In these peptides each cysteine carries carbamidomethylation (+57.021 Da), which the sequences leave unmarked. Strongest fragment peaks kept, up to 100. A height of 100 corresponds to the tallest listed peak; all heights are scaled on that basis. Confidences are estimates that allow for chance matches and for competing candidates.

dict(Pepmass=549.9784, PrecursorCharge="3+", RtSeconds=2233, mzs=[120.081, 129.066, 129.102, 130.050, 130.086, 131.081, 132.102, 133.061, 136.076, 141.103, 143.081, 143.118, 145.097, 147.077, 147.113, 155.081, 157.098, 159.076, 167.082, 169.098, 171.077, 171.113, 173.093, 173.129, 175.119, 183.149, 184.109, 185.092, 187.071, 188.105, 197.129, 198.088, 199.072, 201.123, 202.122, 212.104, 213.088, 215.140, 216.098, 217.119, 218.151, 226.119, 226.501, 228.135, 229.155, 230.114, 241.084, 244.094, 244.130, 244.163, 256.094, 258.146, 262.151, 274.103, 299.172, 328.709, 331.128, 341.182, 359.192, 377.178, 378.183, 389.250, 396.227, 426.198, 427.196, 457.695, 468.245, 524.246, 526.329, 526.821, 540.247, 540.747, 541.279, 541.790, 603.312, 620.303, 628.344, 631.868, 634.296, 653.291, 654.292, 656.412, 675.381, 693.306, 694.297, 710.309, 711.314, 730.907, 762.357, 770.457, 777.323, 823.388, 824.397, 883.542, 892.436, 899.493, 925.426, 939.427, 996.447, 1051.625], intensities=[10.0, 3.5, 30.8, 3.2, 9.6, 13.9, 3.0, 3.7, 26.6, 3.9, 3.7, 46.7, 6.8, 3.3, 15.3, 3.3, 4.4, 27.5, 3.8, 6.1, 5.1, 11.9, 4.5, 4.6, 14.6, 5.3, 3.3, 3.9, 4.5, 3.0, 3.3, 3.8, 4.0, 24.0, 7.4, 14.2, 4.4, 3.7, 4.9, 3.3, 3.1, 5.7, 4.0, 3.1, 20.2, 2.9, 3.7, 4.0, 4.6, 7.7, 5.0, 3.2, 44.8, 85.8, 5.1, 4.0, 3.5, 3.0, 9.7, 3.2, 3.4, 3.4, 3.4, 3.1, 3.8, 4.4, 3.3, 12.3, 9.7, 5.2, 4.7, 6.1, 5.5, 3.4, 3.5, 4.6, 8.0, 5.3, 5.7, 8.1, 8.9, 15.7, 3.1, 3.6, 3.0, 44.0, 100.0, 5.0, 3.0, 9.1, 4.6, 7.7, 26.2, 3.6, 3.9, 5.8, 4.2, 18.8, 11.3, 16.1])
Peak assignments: {"y1-H2O+": 129.102, "y1-NH3+": 130.086, "a2+": 143.118, "y1+": 147.113, "b2+": 171.113, "b3+": 299.172, "y6++": 328.709, "y3+": 389.250, "y12++": 631.868, "y6+": 656.412, "y13++": 675.381, "y14-NH3++": 730.907, "y7+": 770.457, "y8+": 883.542, "y10+": 1051.625}
Proposed peptide: GIQSPNPALNPAVNKK
How sure: almost certain, 99%
Elemental formula: C72H122N22O22
Mass error: +1.8 ppm
Measured neutral mass: 1646.913 Da

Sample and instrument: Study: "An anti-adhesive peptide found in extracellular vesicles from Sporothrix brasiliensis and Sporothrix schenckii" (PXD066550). Sample source (organism): Sporothrix sp. Protease for the digest: trypsin. Instrument = Orbitrap Exploris 480; fragmentation = HCD.